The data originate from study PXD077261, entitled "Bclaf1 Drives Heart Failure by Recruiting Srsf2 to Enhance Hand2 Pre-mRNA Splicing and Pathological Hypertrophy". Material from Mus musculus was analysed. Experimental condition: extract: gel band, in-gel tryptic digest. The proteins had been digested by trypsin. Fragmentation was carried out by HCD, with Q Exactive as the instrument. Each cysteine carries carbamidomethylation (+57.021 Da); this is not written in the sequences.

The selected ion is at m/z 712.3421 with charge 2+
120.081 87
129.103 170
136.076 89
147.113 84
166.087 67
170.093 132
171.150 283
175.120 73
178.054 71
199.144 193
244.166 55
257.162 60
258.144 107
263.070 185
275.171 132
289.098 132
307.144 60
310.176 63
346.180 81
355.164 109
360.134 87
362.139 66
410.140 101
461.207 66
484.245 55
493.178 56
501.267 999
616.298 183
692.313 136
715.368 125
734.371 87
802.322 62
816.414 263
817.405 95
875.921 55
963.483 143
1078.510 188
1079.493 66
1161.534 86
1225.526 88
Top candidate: VVM(ox)DFTVDPEQK [99%]
Modifications: oxidation on M3 | Chemical formula: C62H98N14O22S | Theoretical neutral mass: 1422.6701 Da | Error: -0.3 ppm | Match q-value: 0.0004 | Protein: Small ribosomal subunit protein mS39 (Ptcd3, Q14C51) | Protein positions: 649-660 | Stretches of unproven order: P9-E10
Fragment ions: Imm-F (120.081) | y1-H2O (129.103) | y1 (147.113) | a2 (171.150) | b2 (199.144) | y2-H2O (257.162) | y2-NH3 (258.144) | int M(ox)D (263.070) | y2 (275.171) | b3 (346.180) | int PEQ (355.164) | int VM(ox)D (362.139) | int M(ox)DF (410.140) | b4 (461.207) | y4-NH3 (484.245) | y4 (501.267) | y5 (616.298) | y6 (715.368) | y7 (816.414) | y8 (963.483) | y9 (1078.510) | y10 (1225.526)